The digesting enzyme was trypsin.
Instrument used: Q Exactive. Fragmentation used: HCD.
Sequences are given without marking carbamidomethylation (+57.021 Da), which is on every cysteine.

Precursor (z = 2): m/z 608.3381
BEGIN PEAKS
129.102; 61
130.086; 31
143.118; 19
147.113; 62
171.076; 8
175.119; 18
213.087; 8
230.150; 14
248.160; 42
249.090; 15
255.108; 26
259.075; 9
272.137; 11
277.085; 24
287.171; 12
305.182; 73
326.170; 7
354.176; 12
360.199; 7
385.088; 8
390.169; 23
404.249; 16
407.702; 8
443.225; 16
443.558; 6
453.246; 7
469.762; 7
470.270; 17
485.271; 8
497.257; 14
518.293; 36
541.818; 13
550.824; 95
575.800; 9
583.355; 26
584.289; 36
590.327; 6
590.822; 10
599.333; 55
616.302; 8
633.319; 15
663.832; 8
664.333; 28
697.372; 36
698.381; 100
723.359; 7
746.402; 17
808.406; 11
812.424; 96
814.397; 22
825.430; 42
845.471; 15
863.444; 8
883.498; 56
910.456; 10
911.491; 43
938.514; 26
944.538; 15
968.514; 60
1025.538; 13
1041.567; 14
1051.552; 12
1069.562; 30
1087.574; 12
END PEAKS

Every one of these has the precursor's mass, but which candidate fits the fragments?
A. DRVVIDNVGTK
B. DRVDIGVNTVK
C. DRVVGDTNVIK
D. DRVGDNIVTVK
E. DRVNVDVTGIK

Candidate A: DRVVIDNVGTK.

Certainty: very strong
Labelled peaks: 129.102 (y1-H2O); 130.086 (y1-NH3); 147.113 (y1); 230.150 (y2-H2O); 248.160 (y2); 255.108 (b2-NH3); 272.137 (b2); 287.171 (y3-H2O); 305.182 (y3); 354.176 (b3-NH3); 404.249 (y4); 453.246 (b4-NH3); 470.270 (b4); 518.293 (y5); 541.818 (y10-H2O²⁺); 550.824 (y10²⁺); 583.355 (b5); 599.333 (parent-H2O²⁺); 633.319 (y6); 698.381 (b6); 746.402 (y7); 812.424 (b7); 845.471 (y8); 883.498 (a8); 911.491 (b8); 944.538 (y9); 968.514 (b9); 1041.567 (a10); 1051.552 (b10-H2O); 1069.562 (b10)